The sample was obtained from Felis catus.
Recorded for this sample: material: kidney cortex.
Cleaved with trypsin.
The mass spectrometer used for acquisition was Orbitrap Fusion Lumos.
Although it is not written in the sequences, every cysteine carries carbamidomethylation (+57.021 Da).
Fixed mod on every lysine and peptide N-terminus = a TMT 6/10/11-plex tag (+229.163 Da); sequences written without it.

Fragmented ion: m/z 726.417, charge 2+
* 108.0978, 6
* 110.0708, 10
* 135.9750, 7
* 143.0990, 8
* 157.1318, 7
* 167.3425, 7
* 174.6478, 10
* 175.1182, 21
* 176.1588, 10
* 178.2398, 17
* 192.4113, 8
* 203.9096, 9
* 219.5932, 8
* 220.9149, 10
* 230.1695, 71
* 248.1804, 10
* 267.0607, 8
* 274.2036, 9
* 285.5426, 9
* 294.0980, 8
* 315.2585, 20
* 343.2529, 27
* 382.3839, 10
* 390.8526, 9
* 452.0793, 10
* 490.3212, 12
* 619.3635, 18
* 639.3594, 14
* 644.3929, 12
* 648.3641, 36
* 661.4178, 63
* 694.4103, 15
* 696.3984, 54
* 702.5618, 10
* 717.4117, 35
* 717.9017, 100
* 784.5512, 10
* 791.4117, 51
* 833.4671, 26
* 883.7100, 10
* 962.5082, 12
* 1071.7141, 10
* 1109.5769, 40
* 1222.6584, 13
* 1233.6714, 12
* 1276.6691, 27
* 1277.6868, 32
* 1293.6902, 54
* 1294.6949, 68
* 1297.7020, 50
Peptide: LFEGDKER (almost certain, 99%)
PTMs: only the fixed ones
Matched intensity: 47%
Bond coverage: 5 of 7
Source protein: Glucose-6-phosphate isomerase (GPI, A0ABI7XMM7)
Location: 109-116
Precursor neutral mass: 1450.819 Da
Order not shown by the fragments: G4-D5, K6-E7
Peak annotations: 175.1182 -> y1 +R; 661.4178 -> y3 +KE; 833.4671 -> y5 +GD; 962.5082 -> y6 +E; 1109.5769 -> y7 +F; 343.2529 -> b1 +L; 490.3212 -> b2 +F; 619.3635 -> b3 +E; 791.4117 -> b5 +GD; 639.3594 -> b7 2+ +KE; 644.3929 -> y3-NH3; 315.2585 -> a1; 717.4117 -> precursor-H2O 2+; 717.9017 -> precursor-NH3 2+; 230.1695 -> tag ion